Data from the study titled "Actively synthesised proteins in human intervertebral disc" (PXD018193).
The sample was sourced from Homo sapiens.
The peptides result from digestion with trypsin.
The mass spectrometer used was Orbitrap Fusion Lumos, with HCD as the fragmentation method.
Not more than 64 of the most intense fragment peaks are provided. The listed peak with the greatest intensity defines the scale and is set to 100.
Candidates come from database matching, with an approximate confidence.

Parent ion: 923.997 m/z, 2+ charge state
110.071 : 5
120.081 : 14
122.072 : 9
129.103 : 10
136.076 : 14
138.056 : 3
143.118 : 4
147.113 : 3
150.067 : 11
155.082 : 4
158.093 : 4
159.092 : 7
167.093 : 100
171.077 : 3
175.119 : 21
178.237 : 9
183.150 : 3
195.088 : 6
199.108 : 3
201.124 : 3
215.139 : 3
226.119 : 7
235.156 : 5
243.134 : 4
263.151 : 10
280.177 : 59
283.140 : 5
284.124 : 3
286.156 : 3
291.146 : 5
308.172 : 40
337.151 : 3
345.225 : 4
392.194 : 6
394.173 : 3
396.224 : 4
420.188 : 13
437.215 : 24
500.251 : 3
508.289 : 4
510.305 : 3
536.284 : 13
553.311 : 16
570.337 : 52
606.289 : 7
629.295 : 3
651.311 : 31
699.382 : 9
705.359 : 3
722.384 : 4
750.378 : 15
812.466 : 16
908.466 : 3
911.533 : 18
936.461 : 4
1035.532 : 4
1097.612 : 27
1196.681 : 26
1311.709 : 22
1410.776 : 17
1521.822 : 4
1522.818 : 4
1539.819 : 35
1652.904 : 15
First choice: [+57.0215]-HLEVDVWVIEPQGLR (confidence 45%); alternatively H[+57.0215]LEVDVWVIEPQGLR (confidence 45%)
Positional isomers that this scan does not fully resolve.
Protein: Inter-alpha-trypsin inhibitor heavy chain H2 (ITIH2, P19823); Protein's organism: Homo sapiens; Observed mass: 1845.979 Da
Fragment ions, taking the likeliest candidate:
167.093,a1
280.177,a2
570.337,y5
308.172,b2
1539.819,y13
651.311,b5
1097.612,y9
1196.681,y10
437.215,b3
1311.709,y11
175.119,y1
911.533,y8
1410.776,y12
812.466,y7
553.311,y5-NH3
1652.904,y14
750.378,b6
536.284,b4
699.382,y6
226.119,PQ internal
159.092,imm(W)
195.088,b1
110.071,imm(H)
283.140,PQG internal
1522.818,y13-H2O 13C
936.461,b7
1521.822,y13-H2O
243.134,LE internal
508.289,a4
158.093,y1-NH3
1035.532,b8
722.384,a6
396.224,PQGL internal
345.225,y3
500.251,VDVW internal
215.139,LE-CO internal
908.466,a7
286.156,VW internal